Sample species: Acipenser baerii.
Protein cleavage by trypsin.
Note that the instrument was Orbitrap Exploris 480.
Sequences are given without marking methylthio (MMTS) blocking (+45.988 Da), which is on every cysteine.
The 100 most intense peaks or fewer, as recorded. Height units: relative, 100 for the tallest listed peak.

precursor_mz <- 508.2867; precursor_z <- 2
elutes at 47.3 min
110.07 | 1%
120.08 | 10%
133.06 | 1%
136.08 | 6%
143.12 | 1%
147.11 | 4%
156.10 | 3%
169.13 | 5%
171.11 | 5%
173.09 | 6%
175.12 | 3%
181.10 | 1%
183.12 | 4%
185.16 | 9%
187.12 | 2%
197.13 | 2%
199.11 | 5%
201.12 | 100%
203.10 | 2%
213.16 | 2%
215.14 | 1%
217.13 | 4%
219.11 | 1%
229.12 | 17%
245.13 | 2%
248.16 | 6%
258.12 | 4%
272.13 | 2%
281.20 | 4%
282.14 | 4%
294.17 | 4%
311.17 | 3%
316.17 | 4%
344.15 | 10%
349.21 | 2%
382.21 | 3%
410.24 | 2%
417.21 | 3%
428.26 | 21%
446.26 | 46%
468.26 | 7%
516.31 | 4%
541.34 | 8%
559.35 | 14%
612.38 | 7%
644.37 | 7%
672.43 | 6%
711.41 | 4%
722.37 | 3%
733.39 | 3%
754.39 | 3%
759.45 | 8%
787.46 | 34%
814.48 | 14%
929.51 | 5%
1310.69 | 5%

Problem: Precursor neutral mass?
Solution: In daltons, 1014.559, from (m/z − 1.00728) × 2.

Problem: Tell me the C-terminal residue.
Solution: Lysine, i.e. K.

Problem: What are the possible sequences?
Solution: DIDILPTTK
Conf.: secure, 99%

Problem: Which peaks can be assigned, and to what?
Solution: 201.12 is a2, 446.26 is y4, 787.46 is y7, 229.12 is b2, 559.35 is y5, 344.15 is b3, 248.16 is y2, 672.43 is y6, 171.11 is int PT-CO, 199.11 is int PT, 147.11 is y1, 349.21 is y3, 203.10 is int TT, 181.10 is int PT-H2O

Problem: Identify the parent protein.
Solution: Vitellogenin (EOD39_13742, A0A662YPA3, Acipenser ruthenus), residues 1322 to 1330; it is shared, with other genes numbering 2.

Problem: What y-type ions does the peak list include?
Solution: y1, y2, y3, y4, y5, y6 and y7.

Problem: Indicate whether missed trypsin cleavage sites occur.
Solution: No site was missed.

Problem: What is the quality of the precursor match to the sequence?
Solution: Theoretical m/z = 508.2871, thus error = -0.9 ppm.